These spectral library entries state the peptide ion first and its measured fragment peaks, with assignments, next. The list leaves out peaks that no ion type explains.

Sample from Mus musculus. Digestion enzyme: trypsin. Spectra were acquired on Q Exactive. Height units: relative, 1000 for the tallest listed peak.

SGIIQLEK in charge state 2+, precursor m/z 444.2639
84.045(12) "imm. E-H2O"
84.082(50) "imm. K-NH3"
86.097(1000) "imm. L/I"
101.071(34) "imm. Q"
102.055(16) "imm. E"
117.066(58) "a(2)"
129.103(81) "y(1)-H2O"
130.087(37) "y(1)-NH3"
143.118(43) "internal GI-CO"
145.061(55) "b(2)"
147.113(73) "y(1)"
171.113(19) "internal GI"
242.150(83) "internal IQ"
258.145(80) "b(3)"
276.156(39) "y(2)"
355.234(20) "internal IIQ"
371.192(13) "internal QLE"
389.239(71) "y(3)"
499.292(14) "b(5)"
500.274(33) "y(4)-NH3"
517.297(44) "y(4)"
630.385(106) "y(5)"
Reliability: firm

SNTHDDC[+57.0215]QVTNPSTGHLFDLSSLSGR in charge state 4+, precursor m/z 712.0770
202.082(91) "b(2)"
216.098(168) "internal NT"
223.155(78) "internal HL-CO"
232.140(90) "y(2)"
251.149(84) "internal HL"
296.136(72) "internal TGH"
319.172(216) "y(3)"
432.256(177) "y(4)"
440.189(66) "b(4)"
471.158(103) "b(8)-NH3^2"
479.670(175) "b(8)^2"
480.222(201) "internal PSTGH"
519.292(337) "y(5)"
529.208(70) "b(9)^2"
555.217(83) "b(5)"
570.723(77) "b(10)-H2O^2"
579.730(185) "b(10)^2"
593.305(105) "internal PSTGHL"
606.322(625) "y(6)"
653.217(71) "b(6)-NH3"
670.245(260) "b(6)"
695.355(99) "y(13)^2"
719.407(573) "y(7)"
738.876(102) "y(14)^2"
778.896(160) "y(15)-NH3^2"
787.402(1000) "y(15)^2"
830.275(195) "b(7)"
834.428(490) "y(8)"
844.430(87) "y(16)^2"
894.943(152) "y(17)^2"
895.446(292) "y(17)^2 iso1"
944.491(188) "y(18)^2"
958.331(500) "b(8)"
981.505(806) "y(9)"
1094.583(505) "y(10)"
1231.642(171) "y(11)"
1288.666(154) "y(12)"
1389.698(76) "y(13)"
1476.756(85) "y(14)"
Reliability: firm

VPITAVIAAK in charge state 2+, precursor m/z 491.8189
70.066(1000) "imm. P"
72.082(527) "imm. V"
74.061(15) "imm. T"
84.082(82) "imm. K-NH3"
86.097(489) "imm. L/I"
129.102(158) "y(1)-H2O"
130.086(63) "y(1)-NH3"
145.097(13) "internal TA-CO"
147.113(154) "y(1)"
169.134(232) "a(2)"
173.093(31) "internal TA"
183.149(727) "internal PI-CO"
185.165(58) "internal VI-CO"
187.143(23) "internal IT-CO"
197.129(268) "b(2)"
200.140(17) "y(2)-H2O"
211.144(272) "internal PI"
213.160(13) "internal VI"
215.139(28) "internal IT"
218.150(87) "y(2)"
268.166(33) "internal ITA-H2O"
272.160(82) "y(3)-NH3"
284.197(31) "internal AVI"
286.176(15) "internal ITA"
289.187(137) "y(3)"
294.181(14) "internal PIT-H2O"
312.192(75) "internal PIT"
355.234(29) "internal AVIA"
383.230(55) "internal PITA"
385.245(92) "y(4)-NH3"
402.272(105) "y(4)"
433.279(86) "y(9)-H2O^2"
442.284(316) "y(9)^2"
482.299(72) "b(5)"
501.343(51) "y(5)"
572.377(108) "y(6)"
595.383(30) "internal PITAVI"
673.425(534) "y(7)"
786.510(185) "y(8)"
883.557(51) "y(9)"
Reliability: firm

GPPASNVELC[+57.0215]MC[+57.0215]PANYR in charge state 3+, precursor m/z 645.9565
136.076(122) "imm. Y"
141.102(87) "internal PA-CO"
155.082(91) "b(2)"
169.097(67) "internal PA"
175.119(164) "y(1)"
264.083(43) "internal C[+57.0215]M-CO"
266.149(65) "internal PPA"
283.140(83) "internal PAN"
292.079(63) "internal C[+57.0215]M"
310.661(86) "y(5)^2"
452.228(82) "y(3)"
523.267(108) "y(4)"
598.285(62) "internal PASNVE"
603.293(93) "y(5)-NH3"
606.294(59) "b(7)-NH3"
620.316(1000) "y(5)"
623.315(93) "b(7)"
752.357(105) "b(8)"
780.345(296) "y(6)"
865.440(53) "b(9)"
911.384(176) "y(7)"
1071.410(96) "y(8)"
1139.485(50) "b(11)-NH3"
1184.494(50) "y(9)"
Reliability: firm